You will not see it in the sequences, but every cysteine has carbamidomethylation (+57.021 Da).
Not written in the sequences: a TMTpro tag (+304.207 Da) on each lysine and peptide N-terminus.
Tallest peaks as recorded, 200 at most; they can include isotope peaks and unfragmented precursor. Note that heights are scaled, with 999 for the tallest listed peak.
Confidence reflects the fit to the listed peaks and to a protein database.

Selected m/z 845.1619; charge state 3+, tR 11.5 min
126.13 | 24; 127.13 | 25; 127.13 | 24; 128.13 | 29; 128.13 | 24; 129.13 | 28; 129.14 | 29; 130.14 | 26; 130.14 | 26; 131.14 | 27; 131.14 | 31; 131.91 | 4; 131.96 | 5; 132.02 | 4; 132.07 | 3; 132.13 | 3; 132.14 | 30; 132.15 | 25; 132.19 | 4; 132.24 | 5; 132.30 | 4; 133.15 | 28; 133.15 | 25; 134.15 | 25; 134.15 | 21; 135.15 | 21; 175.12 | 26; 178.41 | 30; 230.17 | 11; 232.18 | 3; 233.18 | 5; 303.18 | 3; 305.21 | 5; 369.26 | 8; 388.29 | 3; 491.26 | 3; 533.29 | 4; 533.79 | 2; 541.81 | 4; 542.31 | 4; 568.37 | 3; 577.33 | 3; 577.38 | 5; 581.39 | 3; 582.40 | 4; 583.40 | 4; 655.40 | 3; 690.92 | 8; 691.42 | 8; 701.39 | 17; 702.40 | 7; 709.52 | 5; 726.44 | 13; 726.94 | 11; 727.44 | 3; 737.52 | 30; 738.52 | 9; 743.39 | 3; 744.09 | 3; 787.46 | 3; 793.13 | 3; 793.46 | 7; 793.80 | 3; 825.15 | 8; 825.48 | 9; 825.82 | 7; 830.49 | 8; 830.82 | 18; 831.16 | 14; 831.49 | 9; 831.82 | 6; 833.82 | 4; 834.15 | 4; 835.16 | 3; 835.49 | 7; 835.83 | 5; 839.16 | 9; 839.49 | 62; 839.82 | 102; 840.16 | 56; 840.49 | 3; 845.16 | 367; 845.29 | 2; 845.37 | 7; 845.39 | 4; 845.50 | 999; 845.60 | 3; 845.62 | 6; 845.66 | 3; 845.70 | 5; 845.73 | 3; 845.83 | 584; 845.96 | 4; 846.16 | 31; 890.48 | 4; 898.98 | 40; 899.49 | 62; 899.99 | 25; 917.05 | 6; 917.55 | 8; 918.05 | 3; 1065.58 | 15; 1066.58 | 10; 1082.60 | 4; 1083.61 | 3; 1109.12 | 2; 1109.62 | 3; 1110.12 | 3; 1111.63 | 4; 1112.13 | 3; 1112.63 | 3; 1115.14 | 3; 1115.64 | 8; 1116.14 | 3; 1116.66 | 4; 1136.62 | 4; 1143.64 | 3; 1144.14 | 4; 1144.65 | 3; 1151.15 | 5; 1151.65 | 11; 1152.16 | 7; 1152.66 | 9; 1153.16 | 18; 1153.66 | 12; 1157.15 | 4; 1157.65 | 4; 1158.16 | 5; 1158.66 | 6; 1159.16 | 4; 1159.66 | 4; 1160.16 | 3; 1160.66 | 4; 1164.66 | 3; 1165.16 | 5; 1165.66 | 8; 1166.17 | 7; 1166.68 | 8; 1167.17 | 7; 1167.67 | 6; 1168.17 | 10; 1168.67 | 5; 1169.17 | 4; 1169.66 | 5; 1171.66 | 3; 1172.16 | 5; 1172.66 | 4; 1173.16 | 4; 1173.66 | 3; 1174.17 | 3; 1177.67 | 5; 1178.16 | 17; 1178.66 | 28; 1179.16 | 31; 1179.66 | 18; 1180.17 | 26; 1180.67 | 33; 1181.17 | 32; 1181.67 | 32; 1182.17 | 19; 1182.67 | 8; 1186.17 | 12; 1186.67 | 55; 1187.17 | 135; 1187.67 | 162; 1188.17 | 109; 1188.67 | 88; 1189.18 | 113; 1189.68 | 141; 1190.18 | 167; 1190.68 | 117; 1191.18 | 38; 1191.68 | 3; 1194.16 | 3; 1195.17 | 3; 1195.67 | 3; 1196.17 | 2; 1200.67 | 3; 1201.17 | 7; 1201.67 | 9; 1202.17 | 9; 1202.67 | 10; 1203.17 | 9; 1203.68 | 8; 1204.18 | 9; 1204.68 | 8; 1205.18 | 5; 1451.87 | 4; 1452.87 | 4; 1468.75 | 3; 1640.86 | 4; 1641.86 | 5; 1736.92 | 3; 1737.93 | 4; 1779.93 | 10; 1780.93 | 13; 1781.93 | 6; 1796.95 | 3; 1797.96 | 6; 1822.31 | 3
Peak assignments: y1 (175.12), y2 (303.18), y4 (491.26), y6 (701.39), y9 (1082.60), y9++ (541.81), y10++ (577.33), y14++ (743.39), y17 (1796.95), y17++ (898.98), b1 (737.52), b1++ (369.26), b5++ (568.37), b7++ (655.40), b8++ (690.92), b9 (1451.87), b9++ (726.44), b12++ (917.05), y9-NH3 (1065.58), y9-NH3++ (533.29), y10-NH3 (1136.62), y14-NH3 (1468.75), y17-NH3 (1779.93), y17-NH3++ (890.48), b11-NH3++ (830.49), a1 (709.52), precursor-H2O+++ (839.16), precursor-NH3+++ (839.49), precursor+++ (845.16), intact tag (305.21), reporter ion (126.13), reporter ion (127.13), reporter ion (127.13), reporter ion (128.13), reporter ion (128.13), reporter ion (129.13), reporter ion (129.14), reporter ion (130.14), reporter ion (130.14), reporter ion (131.14), reporter ion (131.14), reporter ion (132.14), reporter ion (132.15), reporter ion (133.15), reporter ion (133.15), reporter ion (134.15), reporter ion (134.15), reporter ion (135.15), y9-NH3++ 13C (533.79), y9++ 13C (542.31), b8++ 13C (691.42), y6 13C (702.40), b9++ 13C (726.94), b9++ 13C2 (727.44), b1 13C (738.52), precursor-NH3+++ 13C (839.82), precursor-NH3+++ 13C2 (840.16), precursor-NH3+++ 13C3 (840.49), y17++ 13C (899.49), y17++ 13C2 (899.99), b12++ 13C (917.55), b12++ 13C2 (918.05), y9-NH3 13C (1066.58), y9 13C (1083.61), b9 13C (1452.87), y17-NH3 13C (1780.93), y17-NH3 13C2 (1781.93), y17 13C (1797.96)
Proposed peptides:
1) KPLTSSSAAPQRPISTQR (0.99)
Elemental formula: C97[13C]14H191N29[15N]4O33 | Backbone bonds with an ion: 10 of 17 | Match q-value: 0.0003 | From protein: Microtubule-associated protein RP/EB family member 1 (MAPRE1, Q15691) | Protein's organism: Homo sapiens | Neutral mass: 2532.464 Da

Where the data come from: The sample is from Homo sapiens. Experimental condition: strain: HCT116; material: cell lysate; extract: soluble fraction after 48-58 °C heat gradient; multiplexed treatments: water control, O-acetyl-ADP-ribose, ADP-ribose, nicotinamide, NAD, AMP (1 mM each). The sample was digested using trypsin. Acquisition: HCD on Orbitrap Fusion Lumos.